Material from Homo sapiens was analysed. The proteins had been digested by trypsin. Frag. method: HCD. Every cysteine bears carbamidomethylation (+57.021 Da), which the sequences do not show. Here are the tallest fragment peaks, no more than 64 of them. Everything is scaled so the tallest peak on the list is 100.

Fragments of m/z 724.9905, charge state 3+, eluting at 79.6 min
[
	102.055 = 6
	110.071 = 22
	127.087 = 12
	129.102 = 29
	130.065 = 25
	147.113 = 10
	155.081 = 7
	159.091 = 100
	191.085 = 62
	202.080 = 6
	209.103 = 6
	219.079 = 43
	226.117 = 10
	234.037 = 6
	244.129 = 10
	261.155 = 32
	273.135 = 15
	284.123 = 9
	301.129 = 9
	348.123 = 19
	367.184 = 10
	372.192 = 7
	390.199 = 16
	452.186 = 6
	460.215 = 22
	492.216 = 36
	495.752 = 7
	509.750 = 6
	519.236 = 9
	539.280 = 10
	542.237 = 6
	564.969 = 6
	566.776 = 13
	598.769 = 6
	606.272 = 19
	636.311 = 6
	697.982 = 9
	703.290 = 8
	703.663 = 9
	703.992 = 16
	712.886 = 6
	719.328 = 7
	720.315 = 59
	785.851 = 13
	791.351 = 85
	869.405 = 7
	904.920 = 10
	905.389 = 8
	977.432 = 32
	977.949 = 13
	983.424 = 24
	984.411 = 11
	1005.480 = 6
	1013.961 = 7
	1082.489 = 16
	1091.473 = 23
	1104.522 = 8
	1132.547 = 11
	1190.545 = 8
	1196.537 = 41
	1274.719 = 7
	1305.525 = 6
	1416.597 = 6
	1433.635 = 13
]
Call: M(+15.99)AEALAHGADVNWANSEENK (prob. 0.99)
Mods: oxidation on M1
Theoretical neutral mass: 2171.9542 Da
Protein match: Arf-GAP with coiled-coil, ANK repeat and PH domain-containing protein 2 (ACAP2, Q15057)
Position in protein: 622-641
Protein's organism: Homo sapiens
Neutral mass: 2171.950 Da
Order not shown by the fragments: M1-A2, A4-A6, G8-D10
Peaks accounted for:
147.11  y1
261.16  y2
390.20  y3
519.24  y4
606.27  y5
720.32  y6
791.35  y7
977.43  y8
1091.47  y9
1190.55  y10
1433.64  y13
785.85  y14 2+
977.95  y18 2+
219.08  b2
348.12  b3
983.42  b10
492.22  b10 2+
1082.49  b11
1196.54  b12
598.77  b12 2+
129.10  y1-H2O
244.13  y2-NH3
372.19  y3-H2O
703.29  y6-NH3
1416.60  y13-NH3
869.41  y16-NH3 2+
904.92  y17-NH3 2+
155.08  b2-CH4SO
284.12  b3-CH4SO
539.28  b6-CH4SO
191.09  a2
703.66  precursor-CH4SO 3+
202.08  internal NS
209.10  internal AH
273.14  internal NW-CO
301.13  internal NW
102.06  imm E
110.07  imm H
159.09  imm W
703.99  precursor-CH4SO 3+ iso1